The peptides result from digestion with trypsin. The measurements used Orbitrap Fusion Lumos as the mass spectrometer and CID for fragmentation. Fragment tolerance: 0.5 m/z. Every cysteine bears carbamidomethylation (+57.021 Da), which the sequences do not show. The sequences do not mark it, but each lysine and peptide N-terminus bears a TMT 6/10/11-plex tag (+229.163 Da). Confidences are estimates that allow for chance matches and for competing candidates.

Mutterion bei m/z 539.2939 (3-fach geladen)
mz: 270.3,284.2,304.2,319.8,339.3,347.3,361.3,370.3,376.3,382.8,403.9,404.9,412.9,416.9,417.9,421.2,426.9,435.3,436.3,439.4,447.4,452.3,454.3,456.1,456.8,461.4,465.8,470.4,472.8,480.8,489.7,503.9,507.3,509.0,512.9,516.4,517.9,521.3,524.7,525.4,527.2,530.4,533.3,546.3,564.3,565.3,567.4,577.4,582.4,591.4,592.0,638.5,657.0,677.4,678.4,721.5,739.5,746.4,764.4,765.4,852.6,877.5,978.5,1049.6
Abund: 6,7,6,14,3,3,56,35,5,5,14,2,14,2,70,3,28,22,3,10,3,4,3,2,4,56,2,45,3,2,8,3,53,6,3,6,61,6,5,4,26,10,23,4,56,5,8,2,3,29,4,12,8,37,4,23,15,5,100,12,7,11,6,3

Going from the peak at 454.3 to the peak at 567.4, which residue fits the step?
The spacing of 113.1 matches leucine or isoleucine (L/I), whose residue mass is 113.1.

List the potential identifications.
HSLATISLEMER
Est. probability: 99%

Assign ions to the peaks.
y2: 304.2
y3: 435.3
y4: 564.3
y5: 677.4
y6: 764.4
y6 2+: 382.8
y7: 877.5
y7 2+: 439.4
y8: 978.5
y8 2+: 489.7
y9: 1049.6
y9 2+: 525.4
b2: 454.3
b3: 567.4
b3 2+: 284.2
b4: 638.5
b4 2+: 319.8
b5: 739.5
b5 2+: 370.3
b6: 852.6
b6 2+: 426.9
b7 2+: 470.4
b8 2+: 527.2
b9 2+: 591.4
b10 2+: 657.0
y4-H2O: 546.3
y6-H2O: 746.4
b6-H2O 2+: 417.9
b7-H2O 2+: 461.4
b8-H2O 2+: 517.9
b5-H2O or b11 2+: 721.5
p-H2O 3+: 533.3
y4 isotope: 565.3
y5 isotope: 678.4
y6 isotope: 765.4